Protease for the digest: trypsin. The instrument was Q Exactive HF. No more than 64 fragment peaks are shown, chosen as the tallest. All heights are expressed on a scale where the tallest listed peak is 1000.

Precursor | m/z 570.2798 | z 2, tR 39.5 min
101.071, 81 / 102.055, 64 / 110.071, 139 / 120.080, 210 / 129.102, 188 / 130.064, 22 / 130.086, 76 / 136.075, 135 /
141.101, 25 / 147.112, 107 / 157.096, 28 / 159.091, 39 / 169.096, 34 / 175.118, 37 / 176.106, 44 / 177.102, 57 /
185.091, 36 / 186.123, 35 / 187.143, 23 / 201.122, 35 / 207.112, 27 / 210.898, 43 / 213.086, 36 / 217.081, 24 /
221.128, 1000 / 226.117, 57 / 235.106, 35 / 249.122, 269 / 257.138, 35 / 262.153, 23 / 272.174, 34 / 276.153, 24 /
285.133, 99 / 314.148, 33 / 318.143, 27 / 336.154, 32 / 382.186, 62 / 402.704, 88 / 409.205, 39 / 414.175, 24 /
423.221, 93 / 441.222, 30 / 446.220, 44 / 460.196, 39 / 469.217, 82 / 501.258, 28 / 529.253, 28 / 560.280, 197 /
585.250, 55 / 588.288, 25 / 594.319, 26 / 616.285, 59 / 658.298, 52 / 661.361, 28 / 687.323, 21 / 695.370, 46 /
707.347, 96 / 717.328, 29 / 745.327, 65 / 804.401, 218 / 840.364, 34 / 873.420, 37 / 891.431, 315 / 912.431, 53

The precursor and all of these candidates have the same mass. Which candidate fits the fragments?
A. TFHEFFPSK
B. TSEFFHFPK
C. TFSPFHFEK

C
Matched b and y ions: 4 for A, 1 for B and 12 for C.

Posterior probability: 99%
Assignments:
E immonium	102.055
H immonium	110.071
F immonium	120.080
y(1)-H2O	129.102
y(1)-NH3	130.086
y(1)	147.112
int SP-CO	157.096
int SP	185.091
int FS-CO	207.112
a(2)	221.128
int FS	235.106
b(2)	249.122
int FH-CO	257.138
y(2)	276.153
int FH	285.133
b(3)-H2O	318.143
b(3)	336.154
int PFH	382.186
y(6)^2	402.704
int HFE	414.175
y(3)	423.221
y(7)^2	446.220
int SPFH	469.217
int PFHF	529.253
y(4)	560.280
int PFHFE	658.298
y(5)	707.347
b(6)	717.328
y(6)	804.401
y(7)-H2O	873.420
y(7)	891.431